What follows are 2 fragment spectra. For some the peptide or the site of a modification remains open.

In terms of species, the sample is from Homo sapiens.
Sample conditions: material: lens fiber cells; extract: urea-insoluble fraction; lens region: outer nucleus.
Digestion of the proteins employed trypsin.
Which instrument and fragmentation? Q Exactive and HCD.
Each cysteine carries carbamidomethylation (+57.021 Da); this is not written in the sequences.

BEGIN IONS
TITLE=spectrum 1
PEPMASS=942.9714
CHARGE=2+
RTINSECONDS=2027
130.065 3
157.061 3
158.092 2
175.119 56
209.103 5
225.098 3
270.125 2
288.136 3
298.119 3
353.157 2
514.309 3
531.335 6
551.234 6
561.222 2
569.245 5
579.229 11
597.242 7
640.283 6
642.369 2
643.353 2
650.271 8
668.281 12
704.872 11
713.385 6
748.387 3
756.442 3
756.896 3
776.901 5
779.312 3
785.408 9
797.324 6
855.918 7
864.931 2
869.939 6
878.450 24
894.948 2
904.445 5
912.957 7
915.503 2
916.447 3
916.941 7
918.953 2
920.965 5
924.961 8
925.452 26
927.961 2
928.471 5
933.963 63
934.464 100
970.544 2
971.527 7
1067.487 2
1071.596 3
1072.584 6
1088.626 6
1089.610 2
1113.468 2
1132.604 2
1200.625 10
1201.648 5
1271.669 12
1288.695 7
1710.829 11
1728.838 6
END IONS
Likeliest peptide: EWGSHAQTSQIQ(+0.98)SIRR
Confidence: likely
Close rivals: EWGSHAQ(+0.98)TSQIQSIRR (unlikely); EWGSHAQTSQ(+0.98)IQSIRR (unlikely)
Taxon: Homo sapiens
Precursor neutral mass: 1883.928 Da
What each peak is for the leading candidate: {"158.092": "y1-NH3+", "175.119": "y1+", "209.103": "internal-HA", "225.098": "internal-SH", "288.136": "a2+", "298.119": "b2-H2O+", "353.157": "internal-GSHA", "514.309": "y4-NH3+", "531.335": "y4+", "569.245": "a5+", "579.229": "b5-H2O+", "597.242": "b5+", "640.283": "a6+", "642.369": "y5-H2O+", "643.353": "y5-NH3+", "650.271": "b6-H2O+", "668.281": "b6+", "704.872": "y12-NH3++", "713.385": "y12++", "748.387": "y13-NH3++", "756.442": "y6-NH3+", "756.896": "y13++", "776.901": "y14-NH3++", "779.312": "b7-NH3+", "785.408": "y14++", "855.918": "b15++", "869.939": "y15-NH3++", "878.450": "y15++", "933.963": "parent-H2O++", "934.464": "parent-NH3++", "970.544": "y8-H2O+", "971.527": "y8-NH3+", "1071.596": "y9-H2O+", "1072.584": "y9-NH3+", "1089.610": "y9+", "1200.625": "y10-NH3+", "1271.669": "y11-NH3+", "1288.695": "y11+", "1710.829": "b15+"}

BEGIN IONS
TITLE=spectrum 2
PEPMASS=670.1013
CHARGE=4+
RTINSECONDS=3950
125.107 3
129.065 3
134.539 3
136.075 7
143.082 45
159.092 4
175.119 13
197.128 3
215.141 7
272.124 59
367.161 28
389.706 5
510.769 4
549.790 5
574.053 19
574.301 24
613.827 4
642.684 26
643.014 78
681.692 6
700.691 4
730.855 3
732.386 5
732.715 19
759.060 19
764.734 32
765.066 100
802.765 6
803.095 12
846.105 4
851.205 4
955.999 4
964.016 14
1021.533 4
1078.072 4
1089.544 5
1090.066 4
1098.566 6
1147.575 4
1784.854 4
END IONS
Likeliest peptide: AAELPPGN(+0.98)YRLVVFELEN(+0.98)FQGRR
Confidence: possible
Close rivals: AAELPPGN(+0.98)YRLVVFELENFQ(+0.98)GRR (possible)
Taxon: Homo sapiens
Precursor neutral mass: 2676.376 Da
What each peak is for the leading candidate: {"136.075": "imm Y", "143.082": "b2+", "175.119": "y1+", "272.124": "b3+", "367.161": "internal-PPGN(+0.98)", "389.706": "y6++", "510.769": "y8++", "643.014": "y15+++", "732.715": "y18+++", "765.066": "y19+++", "802.765": "y20+++", "803.095": "y20+++ isotope", "964.016": "y15++", "1021.533": "y16++", "1090.066": "y18-NH3++", "1098.566": "y18++"}